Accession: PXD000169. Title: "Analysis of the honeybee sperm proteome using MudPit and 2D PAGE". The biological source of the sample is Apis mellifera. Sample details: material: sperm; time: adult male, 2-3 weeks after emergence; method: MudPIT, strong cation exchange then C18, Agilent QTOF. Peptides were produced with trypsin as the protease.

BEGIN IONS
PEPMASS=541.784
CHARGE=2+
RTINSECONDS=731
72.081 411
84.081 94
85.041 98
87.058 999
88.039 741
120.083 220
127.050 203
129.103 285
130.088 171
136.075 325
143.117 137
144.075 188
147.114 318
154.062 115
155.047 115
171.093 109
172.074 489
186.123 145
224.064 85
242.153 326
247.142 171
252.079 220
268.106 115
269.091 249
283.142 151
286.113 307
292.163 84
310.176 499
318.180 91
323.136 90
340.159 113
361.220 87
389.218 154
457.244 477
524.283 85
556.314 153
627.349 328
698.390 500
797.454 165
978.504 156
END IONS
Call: NGNVAAVFYK
Estimated confidence: 0.99
Formula: C50H75N13O14 | Monoisotopic mass: 1081.5556 Da | Matched intensity: 75% | Cleavages seen: 8 of 9 | Protein match: Multiple inositol polyphosphate phosphatase 1 (100578307, A0A7M7G9X0) | Species: Apis mellifera | Specificity: one end was not made by the enzyme
Peak assignments:
  147.114 y1
  310.176 y2
  457.244 y3
  556.314 y4
  627.349 y5
  698.390 y6
  797.454 y7
  172.074 b2
  286.113 b3
  129.103 y1-H2O
  130.088 y1-NH3
  292.163 y2-H2O
  154.062 b2-H2O
  155.047 b2-NH3
  268.106 b3-H2O
  269.091 b3-NH3
  87.058 a1
  144.075 a2
  242.153 VAA internal
  247.142 VF internal
  318.180 AVF internal
  389.218 AAVF internal
  72.081 V immonium
  84.081 K-NH3 immonium
  120.083 F immonium
  136.075 Y immonium